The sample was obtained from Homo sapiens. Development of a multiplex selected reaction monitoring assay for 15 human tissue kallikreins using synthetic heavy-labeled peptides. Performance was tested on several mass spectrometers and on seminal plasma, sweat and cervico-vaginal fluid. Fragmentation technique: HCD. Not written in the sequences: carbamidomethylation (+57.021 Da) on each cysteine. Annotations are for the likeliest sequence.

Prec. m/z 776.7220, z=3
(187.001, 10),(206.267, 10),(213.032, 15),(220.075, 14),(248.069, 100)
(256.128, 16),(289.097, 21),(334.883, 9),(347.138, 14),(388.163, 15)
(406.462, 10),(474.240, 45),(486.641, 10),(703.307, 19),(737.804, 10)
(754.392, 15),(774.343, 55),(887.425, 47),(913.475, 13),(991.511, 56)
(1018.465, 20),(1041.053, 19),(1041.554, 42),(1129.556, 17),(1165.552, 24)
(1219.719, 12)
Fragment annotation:
474.240	y4
703.307	y6
774.343	y7
887.425	y8
1129.556	y10
913.475	y16++
991.511	y18++
1041.053	y19++
248.069	b2
347.138	b3
220.075	a2
1041.554	y19++ 13C
Proposed peptides:
1. SCVGVFQHGKVEIIANDQGNR	fairly confident, 90%
Calculated mass: 2327.1441 Da | Precursor mass error: +0.0 ppm | Intensity explained: 69% | Bonds covered: 8 of 20 | Neutral mass: 2327.144 Da